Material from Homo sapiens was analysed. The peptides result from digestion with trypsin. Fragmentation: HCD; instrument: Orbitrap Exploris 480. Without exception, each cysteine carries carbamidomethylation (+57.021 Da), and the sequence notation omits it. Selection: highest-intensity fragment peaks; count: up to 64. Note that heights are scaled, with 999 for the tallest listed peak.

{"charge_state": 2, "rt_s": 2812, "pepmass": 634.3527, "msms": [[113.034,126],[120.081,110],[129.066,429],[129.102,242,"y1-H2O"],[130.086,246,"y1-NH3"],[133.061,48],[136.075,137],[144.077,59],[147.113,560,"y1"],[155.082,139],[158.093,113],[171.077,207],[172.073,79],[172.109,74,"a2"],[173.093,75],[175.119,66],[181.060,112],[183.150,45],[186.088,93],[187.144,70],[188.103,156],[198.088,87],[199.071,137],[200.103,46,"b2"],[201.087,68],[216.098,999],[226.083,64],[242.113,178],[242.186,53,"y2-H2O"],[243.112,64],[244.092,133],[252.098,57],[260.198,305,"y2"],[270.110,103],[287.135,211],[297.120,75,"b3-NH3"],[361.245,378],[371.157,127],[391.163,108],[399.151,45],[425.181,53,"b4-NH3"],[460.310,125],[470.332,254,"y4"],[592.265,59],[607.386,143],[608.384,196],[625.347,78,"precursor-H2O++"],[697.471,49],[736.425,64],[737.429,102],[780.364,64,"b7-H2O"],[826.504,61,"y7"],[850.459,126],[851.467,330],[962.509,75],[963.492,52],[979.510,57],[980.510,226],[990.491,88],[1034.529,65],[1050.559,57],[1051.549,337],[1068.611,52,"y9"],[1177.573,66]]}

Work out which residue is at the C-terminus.
Lysine, written K.

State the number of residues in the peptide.
11 residues.

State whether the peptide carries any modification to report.
Modifications to report: none.

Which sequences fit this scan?
QANQENLPILK
Est. probability: 0.99